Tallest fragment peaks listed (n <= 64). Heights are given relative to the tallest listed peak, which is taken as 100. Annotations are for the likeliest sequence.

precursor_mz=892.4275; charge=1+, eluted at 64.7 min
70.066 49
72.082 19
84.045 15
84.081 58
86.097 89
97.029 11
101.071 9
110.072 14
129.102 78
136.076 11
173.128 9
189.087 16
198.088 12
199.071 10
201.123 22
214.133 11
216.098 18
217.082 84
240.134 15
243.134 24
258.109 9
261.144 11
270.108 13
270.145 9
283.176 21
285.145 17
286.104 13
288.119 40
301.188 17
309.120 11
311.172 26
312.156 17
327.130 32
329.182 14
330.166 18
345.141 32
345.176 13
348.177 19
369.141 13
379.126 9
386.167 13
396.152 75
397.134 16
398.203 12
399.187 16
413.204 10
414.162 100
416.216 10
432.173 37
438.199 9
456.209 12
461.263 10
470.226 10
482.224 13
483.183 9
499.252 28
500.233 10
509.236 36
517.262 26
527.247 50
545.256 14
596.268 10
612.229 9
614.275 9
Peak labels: 261.144 y2 +EL, 348.177 y3 +S, 461.263 y4 +I, 217.082 b2 +SE, 288.119 b3 +A, 345.141 b4 +G, 432.173 b5 +S, 545.256 b6 +I, 243.134 y2-18, 330.166 y3-18, 327.130 b4-18, 414.162 b5-18, 527.247 b6-18, 614.275 b7-18, 189.087 a2, 517.262 a6, 198.088 int(AGS-18), 216.098 int(AGS), 258.109 int(EAG), 329.182 int(AGSI), 345.176 int(GSIS), 84.045 immonium E-18, 86.097 immonium L/I
Likeliest peptide: SEAGSISEL (confidence 0.99)
Mods: none
Formula: C36H61N9O17
Theoretical neutral mass: 891.4185 Da
Bonds covered: 6 of 8
Taxon: Homo sapiens

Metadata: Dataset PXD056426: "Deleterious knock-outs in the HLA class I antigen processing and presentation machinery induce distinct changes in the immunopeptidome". This one is from Homo sapiens. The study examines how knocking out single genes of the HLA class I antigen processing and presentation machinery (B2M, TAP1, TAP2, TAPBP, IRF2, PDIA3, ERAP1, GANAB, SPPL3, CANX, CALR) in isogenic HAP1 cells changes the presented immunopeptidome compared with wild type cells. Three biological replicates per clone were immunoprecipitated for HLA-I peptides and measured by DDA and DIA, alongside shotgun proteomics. Sample conditions: strain: HAP1; material: cultured cells; extract: HLA class I immunopeptides (W6/32 immunoprecipitation). Digestion enzyme: none used. Fragmentation: HCD; instrument: Q Exactive HF.